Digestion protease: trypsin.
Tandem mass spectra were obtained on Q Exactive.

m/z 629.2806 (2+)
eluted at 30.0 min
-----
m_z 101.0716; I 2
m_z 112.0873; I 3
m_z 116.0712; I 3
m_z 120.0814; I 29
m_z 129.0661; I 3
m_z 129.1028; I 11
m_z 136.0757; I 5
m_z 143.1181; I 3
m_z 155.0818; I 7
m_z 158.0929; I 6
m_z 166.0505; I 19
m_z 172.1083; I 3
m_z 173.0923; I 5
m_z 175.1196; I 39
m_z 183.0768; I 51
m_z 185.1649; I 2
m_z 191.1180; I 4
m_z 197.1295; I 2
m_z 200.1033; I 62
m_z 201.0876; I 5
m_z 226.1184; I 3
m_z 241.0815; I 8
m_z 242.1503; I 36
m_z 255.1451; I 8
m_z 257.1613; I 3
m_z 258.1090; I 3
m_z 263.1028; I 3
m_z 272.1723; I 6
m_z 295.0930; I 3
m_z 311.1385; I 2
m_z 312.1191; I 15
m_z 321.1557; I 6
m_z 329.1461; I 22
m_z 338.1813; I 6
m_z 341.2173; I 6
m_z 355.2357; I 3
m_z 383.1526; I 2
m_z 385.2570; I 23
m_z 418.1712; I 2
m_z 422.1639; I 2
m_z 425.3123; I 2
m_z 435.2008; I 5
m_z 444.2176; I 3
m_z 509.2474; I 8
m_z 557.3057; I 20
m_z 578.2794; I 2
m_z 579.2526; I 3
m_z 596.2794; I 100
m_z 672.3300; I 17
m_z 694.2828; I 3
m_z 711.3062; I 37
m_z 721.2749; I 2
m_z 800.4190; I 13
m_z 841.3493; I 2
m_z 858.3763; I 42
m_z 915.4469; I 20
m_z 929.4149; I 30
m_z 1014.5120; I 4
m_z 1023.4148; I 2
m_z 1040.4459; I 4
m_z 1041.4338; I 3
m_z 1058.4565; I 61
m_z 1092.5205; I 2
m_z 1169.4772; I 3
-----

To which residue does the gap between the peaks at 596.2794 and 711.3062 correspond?
The two peaks differ by 115.0268; this matches aspartate (D), residue mass 115.0269.

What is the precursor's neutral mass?
Neutral mass = 2 × (m/z − 1.00728) = 1256.547 Da.

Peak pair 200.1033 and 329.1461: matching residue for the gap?
Gap 129.0428: glutamate (E), residue mass 129.0426.

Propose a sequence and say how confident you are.
AQEAFDSGNYR
Probability: 99%

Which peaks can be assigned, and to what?
101.0716 (imm. Q), 112.0873 (imm. R-NH3), 120.0814 (imm. F), 136.0757 (imm. Y), 158.0929 (y1-NH3), 172.1083 (a2), 173.0923 (EA-CO internal), 175.1196 (y1), 183.0768 (b2-NH3), 200.1033 (b2), 201.0876 (EA internal), 258.1090 (QE internal), 263.1028 (FD internal), 311.1385 (b3-H2O), 312.1191 (b3-NH3), 321.1557 (y2-NH3), 329.1461 (b3), 338.1813 (y2), 383.1526 (b4-NH3), 435.2008 (y3-NH3), 509.2474 (y4), 579.2526 (y5-NH3), 596.2794 (y5), 694.2828 (y6-NH3), 711.3062 (y6), 841.3493 (y7-NH3), 858.3763 (y7), 929.4149 (y8), 1040.4459 (y9-H2O), 1041.4338 (y9-NH3), 1058.4565 (y9), 1169.4772 (y10-NH3)
Further peaks fit a co-eluting peptide: AGLVDKDGDIPR, 2+, precursor 628.34. Ions: 129.0661 (b2), 242.1503 (b3), 272.1723 (y2), 341.2173 (b4), 385.2570 (y3), 557.3057 (y5), 672.3300 (y6)